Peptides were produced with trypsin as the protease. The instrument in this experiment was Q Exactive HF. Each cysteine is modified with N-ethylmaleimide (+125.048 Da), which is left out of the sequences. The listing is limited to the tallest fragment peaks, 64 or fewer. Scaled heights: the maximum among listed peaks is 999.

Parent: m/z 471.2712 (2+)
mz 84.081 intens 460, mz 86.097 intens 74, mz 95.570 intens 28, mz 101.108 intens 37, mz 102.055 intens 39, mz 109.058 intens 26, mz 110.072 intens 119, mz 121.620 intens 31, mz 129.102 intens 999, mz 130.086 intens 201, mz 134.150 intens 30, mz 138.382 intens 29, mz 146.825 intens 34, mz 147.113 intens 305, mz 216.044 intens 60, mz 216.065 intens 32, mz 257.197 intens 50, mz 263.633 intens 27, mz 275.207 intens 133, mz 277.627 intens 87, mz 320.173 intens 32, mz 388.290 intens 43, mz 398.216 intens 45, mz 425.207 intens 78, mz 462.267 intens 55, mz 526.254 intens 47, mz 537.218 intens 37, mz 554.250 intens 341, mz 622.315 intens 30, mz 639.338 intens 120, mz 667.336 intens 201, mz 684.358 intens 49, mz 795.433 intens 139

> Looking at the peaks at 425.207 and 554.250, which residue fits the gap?
The interval measures 129.043 and matches glutamate (E), residue mass 129.043.

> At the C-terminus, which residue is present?
That is lysine (K).

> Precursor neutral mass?
940.528 Da, which is the difference m/z − 1.00728 multiplied by 2.

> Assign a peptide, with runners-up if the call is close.
RMHEIKK (prob. 90%)

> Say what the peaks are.
129.102 = y(1)-H2O | 84.081 = imm(K-NH3) | 554.250 = b(4) | 147.113 = y(1) | 667.336 = b(5) | 130.086 = y(1)-NH3 | 795.433 = b(6) | 275.207 = y(2) | 639.338 = a(5) | 110.072 = imm(H) | 277.627 = b(4)++ | 425.207 = b(3) | 86.097 = imm(L/I) | 462.267 = prec-H2O++ | 257.197 = y(2)-H2O | 526.254 = a(4) | 398.216 = b(6)++ | 388.290 = y(3) | 102.055 = imm(E) | 101.108 = imm(K) | 537.218 = b(4)-NH3

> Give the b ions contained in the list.
b3, b4, b5 and b6.